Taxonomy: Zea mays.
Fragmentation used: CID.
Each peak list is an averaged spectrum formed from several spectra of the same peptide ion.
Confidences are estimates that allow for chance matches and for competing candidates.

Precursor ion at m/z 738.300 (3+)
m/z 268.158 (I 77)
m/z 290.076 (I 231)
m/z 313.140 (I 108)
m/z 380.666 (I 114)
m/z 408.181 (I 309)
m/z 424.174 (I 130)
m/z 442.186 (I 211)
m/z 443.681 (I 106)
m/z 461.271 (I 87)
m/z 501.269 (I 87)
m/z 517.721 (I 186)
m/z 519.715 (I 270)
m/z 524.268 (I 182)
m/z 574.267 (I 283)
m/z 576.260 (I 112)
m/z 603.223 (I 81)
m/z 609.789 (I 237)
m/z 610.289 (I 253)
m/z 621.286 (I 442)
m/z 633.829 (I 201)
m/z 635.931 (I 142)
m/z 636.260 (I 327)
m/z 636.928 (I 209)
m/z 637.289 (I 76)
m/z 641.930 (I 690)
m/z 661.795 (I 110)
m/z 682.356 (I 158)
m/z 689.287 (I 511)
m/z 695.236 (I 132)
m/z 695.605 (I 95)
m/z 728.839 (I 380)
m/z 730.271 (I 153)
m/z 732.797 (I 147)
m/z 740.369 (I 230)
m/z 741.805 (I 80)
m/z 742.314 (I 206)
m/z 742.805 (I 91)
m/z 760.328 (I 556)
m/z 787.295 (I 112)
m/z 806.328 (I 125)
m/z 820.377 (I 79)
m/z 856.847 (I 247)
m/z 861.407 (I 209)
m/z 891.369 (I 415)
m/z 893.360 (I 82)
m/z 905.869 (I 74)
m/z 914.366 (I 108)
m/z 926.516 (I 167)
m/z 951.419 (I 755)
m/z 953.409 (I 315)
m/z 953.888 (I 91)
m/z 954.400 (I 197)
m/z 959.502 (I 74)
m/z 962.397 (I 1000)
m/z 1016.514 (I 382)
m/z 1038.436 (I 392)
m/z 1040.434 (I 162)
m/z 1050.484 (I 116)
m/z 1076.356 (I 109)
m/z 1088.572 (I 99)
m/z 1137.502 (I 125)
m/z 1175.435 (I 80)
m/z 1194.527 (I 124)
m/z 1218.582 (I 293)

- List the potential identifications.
    EC(+57.02)PNTEC(+57.02)GAGVFMAN(+0.98)HFDR: firm, 99%

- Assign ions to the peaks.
  y17+++ (641.930) | y6+ (760.328) | y5+ (689.287) | y7+ (891.369) | y8+ (1038.436) | y17-H2O++ (953.409) | y4+ (574.267) | y8++ (519.715) | y15++ (856.847) | b2+ (290.076) | internal PNTE (442.186) | y6-H2O+ (742.314) | y13-H2O++ (732.797) | y9+ (1137.502) | y14++ (806.328) | y10+ (1194.527) | y6++ (380.666) | y12++ (661.795) | b10+ (1076.356) | y13++ (741.805) | b11+ (1175.435)